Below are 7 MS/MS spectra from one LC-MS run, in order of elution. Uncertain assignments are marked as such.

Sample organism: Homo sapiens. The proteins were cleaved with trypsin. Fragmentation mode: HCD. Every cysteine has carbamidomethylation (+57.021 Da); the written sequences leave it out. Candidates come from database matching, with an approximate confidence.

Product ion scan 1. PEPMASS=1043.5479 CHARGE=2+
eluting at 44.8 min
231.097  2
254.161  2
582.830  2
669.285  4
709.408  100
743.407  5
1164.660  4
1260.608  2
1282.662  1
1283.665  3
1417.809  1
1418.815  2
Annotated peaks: y2-18 at 254.161; y10^2 at 582.830; b6 at 669.285; y12^2 at 709.408; y10 at 1164.660; y12 at 1417.809; y12+i at 1418.815
Peptide matches: {"[-17.0265]-QKENADPRPPVQFPNLPR": 0.60, "another sequence or form": 0.40}

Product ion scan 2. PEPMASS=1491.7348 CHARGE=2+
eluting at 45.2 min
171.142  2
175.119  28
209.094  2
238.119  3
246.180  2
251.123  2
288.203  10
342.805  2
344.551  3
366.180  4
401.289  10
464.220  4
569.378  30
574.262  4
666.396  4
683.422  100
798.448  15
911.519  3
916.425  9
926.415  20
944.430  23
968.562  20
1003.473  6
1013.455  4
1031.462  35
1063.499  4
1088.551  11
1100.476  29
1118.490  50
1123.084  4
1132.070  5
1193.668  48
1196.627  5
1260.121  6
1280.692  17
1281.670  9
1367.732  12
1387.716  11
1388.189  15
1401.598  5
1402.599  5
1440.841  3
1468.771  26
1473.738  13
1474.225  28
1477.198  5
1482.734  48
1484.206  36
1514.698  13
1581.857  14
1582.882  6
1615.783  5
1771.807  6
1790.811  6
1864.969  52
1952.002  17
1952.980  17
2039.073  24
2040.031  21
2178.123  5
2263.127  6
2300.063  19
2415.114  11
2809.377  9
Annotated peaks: y1 at 175.119; b2 at 209.094; y2 at 288.203; y3 at 401.289; b5 at 464.220; y5 at 569.378; b6-18 at 574.262; y6-17 at 666.396; y6 at 683.422; y7 at 798.448; y8 at 911.519; a9 at 916.425; b9-18 at 926.415; b9 at 944.430; y9 at 968.562; b10-18 at 1013.455; b10 at 1031.462; y21^2 at 1088.551; b11-18 at 1100.476; b11 at 1118.490; y22-18^2 at 1123.084; y22^2 at 1132.070; y11 at 1193.668; y24^2 at 1260.121; y12 at 1280.692; y13 at 1367.732; y27^2 at 1387.716; b14 at 1401.598; b14+i at 1402.599; y14 at 1468.771; precursor-18^2 at 1482.734; b15 at 1514.698; y15 at 1581.857; b18-18 at 1771.807; y18 at 1864.969; y19 at 1952.002; y20 at 2039.073; y22 at 2263.127; b23 at 2300.063
Peptide matches: {"[-17.0265]-QPPGTQQSHSSPGEITSSPQGLDNPALLR": 0.99}
Protein's organism: Homo sapiens
Residues whose order the peaks leave open: Q1-P2, P3-T5, P12-E14, P19-Q20, P25-A26

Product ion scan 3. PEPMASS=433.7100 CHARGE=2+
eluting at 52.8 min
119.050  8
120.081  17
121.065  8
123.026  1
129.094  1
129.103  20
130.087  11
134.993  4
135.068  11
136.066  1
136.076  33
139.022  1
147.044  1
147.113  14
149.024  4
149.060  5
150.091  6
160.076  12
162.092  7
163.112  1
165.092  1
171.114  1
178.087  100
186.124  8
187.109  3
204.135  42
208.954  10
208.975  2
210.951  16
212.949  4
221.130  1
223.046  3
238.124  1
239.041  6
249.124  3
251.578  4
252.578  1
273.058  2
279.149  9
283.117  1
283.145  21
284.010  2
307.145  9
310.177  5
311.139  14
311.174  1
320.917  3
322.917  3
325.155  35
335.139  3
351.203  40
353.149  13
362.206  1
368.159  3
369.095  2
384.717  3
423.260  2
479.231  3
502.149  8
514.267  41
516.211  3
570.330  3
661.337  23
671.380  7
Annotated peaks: immonium F at 120.081; y1-18 at 129.103; y1-17 at 130.087; immonium Y at 136.076; y1 at 147.113; a1 at 178.087; y2-18 at 186.124; y2-17 at 187.109; y2 at 204.135; y4-17^2 at 249.124; internal FY-28 at 283.145; internal FY at 311.139; a2 at 325.155; b2-18 at 335.139; y3 at 351.203; b2 at 353.149; internal YFG at 368.159; y4 at 514.267; b3 at 516.211; y5 at 661.337
Peptide matches: {"[+42.0106]-YFYFGK": 0.99}
Protein's organism: Homo sapiens
Residues whose order the peaks leave open: none

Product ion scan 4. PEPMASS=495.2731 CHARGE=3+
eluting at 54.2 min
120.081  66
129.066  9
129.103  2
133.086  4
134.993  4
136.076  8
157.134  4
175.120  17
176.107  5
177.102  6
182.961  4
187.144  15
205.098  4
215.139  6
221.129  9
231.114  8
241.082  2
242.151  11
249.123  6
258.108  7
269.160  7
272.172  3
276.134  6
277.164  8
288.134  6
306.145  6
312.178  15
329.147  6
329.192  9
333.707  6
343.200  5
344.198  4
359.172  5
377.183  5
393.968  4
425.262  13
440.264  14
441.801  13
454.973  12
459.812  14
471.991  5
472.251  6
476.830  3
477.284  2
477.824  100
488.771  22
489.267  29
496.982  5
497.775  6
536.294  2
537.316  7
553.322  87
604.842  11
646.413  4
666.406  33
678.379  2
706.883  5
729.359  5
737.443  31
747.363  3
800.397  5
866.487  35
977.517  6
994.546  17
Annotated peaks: immonium F at 120.081; b2 at 129.066; y1 at 175.120; internal GF-28 at 177.102; internal TL-28 at 187.144; internal GF at 205.098; internal TL at 215.139; internal FT-28 at 221.129; internal FT-18 at 231.114; internal LQ at 242.151; internal FT at 249.123; internal QE at 258.108; b3 at 276.134; y5^2 at 277.164; internal GFT-18 at 288.134; internal GFT at 306.145; y2 at 312.178; internal QEA at 329.147; y6^2 at 333.707; internal TLQ at 343.200; b4-18 at 359.172; b4 at 377.183; y3 at 425.262; b5-18 at 472.251; y9-18^2 at 488.771; precursor-18^3 at 489.267; y9^2 at 497.775; y5-17 at 536.294; y5 at 553.322; y11^2 at 604.842; y6 at 666.406; y12^2 at 678.379; y13^2 at 706.883; b7-18 at 729.359; y7 at 737.443; b7 at 747.363; b8-18 at 800.397; y8 at 866.487; y9-17 at 977.517; y9 at 994.546
Peptide matches: {"AGFTLQEALGALHR": 0.99}
Protein's organism: Homo sapiens
Residues whose order the peaks leave open: G10-A11

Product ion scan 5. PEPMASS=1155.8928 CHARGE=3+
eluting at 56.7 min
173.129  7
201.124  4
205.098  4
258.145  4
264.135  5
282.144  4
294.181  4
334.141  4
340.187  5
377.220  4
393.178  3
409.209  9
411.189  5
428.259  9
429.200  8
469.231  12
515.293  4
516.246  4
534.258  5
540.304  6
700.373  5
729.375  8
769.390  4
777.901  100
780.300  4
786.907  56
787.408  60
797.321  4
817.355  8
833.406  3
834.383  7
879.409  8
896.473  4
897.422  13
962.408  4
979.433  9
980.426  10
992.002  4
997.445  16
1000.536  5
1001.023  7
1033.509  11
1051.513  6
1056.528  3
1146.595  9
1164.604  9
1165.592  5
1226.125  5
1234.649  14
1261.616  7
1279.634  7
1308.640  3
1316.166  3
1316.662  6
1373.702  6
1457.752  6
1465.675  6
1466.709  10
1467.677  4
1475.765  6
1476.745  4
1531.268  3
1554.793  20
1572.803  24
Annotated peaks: a2 at 173.129; b2 at 201.124; internal GF at 205.098; b3 at 258.145; internal PPV at 294.181; internal GFE at 334.141; internal PLE at 340.187; internal PPVN[+0.9840] at 409.209; y4 at 428.259; internal EPTT at 429.200; internal PLEE at 469.231; y5 at 515.293; b5-18 at 516.246; b5 at 534.258; y7 at 700.373; y14-18^2 at 729.375; y8-18 at 769.390; y15-18^2 at 777.901; y15^2 at 786.907; y8 at 787.408; b7-17 at 817.355; b7 at 834.383; b8-18 at 979.433; b8-17 at 980.426; y19-18^2 at 992.002; b8 at 997.445; y10-18 at 1033.509; y10 at 1051.513; y20-18^2 at 1056.528; y11-18 at 1146.595; y11 at 1164.604; y23-18^2 at 1226.125; y12-18 at 1261.616; y12 at 1279.634; y24^2 at 1316.662; y14-18 at 1457.752; b12 at 1465.675; y26^2 at 1466.709; y14 at 1475.765; y15-18 at 1554.793; y15 at 1572.803
Peptide matches: {"SIGFEWNYPLEEPTTEPPVN[+0.9840]LTYSANSPVGR": 0.99}
Protein's organism: Homo sapiens
Residues whose order the peaks leave open: S1-I2, F4-E5, W6-N7, P9-E12, P13-E16, P18-V19, T22-Y23, A25-N26, P28-R31

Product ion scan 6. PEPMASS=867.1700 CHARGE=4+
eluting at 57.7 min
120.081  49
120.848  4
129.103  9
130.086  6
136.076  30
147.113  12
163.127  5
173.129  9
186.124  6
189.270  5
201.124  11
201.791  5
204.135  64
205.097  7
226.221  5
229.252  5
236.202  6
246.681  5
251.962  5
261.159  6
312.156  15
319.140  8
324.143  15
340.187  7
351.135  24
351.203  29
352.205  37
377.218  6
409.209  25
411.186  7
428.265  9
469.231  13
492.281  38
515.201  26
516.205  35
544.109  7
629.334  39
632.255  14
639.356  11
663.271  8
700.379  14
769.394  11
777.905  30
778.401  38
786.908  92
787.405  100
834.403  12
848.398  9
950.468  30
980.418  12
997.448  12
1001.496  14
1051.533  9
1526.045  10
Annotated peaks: immonium F at 120.081; immonium Y at 136.076; a2 at 173.129; b2 at 201.124; internal GF at 205.097; internal PVN[+0.9840] at 312.156; internal PLE at 340.187; internal PPVN[+0.9840] at 409.209; y4 at 428.265; internal PLEE at 469.231; y6 at 629.334; y7 at 700.379; y8-18 at 769.394; y15-18^2 at 777.905; y15-17^2 at 778.401; y15^2 at 786.908; y8 at 787.405; y9 at 950.468; b8-17 at 980.418; b8 at 997.448; y10 at 1051.533
Peptide matches: {"SIGFEWNYPLEEPTTEPPVN[+0.9840]LTYSANSPVGR": 0.90}
Protein's organism: Homo sapiens
Residues whose order the peaks leave open: S1-I2, G3-Y8, P9-E16, P17-L21, N26-S27, P28-R31

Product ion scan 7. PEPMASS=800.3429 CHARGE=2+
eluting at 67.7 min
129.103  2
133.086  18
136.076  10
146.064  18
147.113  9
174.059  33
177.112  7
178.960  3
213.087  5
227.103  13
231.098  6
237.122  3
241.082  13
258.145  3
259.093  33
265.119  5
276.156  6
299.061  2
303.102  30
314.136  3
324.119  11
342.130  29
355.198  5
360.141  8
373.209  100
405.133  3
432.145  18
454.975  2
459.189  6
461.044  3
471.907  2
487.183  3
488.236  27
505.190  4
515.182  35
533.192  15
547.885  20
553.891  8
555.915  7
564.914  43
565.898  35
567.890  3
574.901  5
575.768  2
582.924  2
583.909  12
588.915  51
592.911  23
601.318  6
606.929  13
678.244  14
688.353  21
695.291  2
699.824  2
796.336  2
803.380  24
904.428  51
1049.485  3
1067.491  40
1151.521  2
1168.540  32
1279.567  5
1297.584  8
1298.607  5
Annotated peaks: y1-18 at 129.103; immonium Y at 136.076; a1 at 146.064; y1 at 147.113; b1 at 174.059; internal DP at 213.087; internal PE at 227.103; internal ET at 231.098; internal TY-28 at 237.122; internal EE-18 at 241.082; y2-18 at 258.145; internal EE at 259.093; internal TY at 265.119; y2 at 276.156; b2 at 303.102; internal DPE-18 at 324.119; internal DPE at 342.130; y3-18 at 355.198; internal EET at 360.141; y3 at 373.209; b3 at 432.145; y4 at 488.236; b4-18 at 515.182; b4 at 533.192; y10-18^2 at 575.768; y5 at 601.318; b5-18 at 678.244; y6 at 688.353; y7 at 803.380; y8 at 904.428; y9-18 at 1049.485; y9 at 1067.491; y10-17 at 1151.521; y10 at 1168.540; y11-18 at 1279.567; y11 at 1297.584
Peptide matches: {"[+42.0106]-MEETYTDSLDPEK": 0.99}
Protein's organism: Homo sapiens
Residues whose order the peaks leave open: none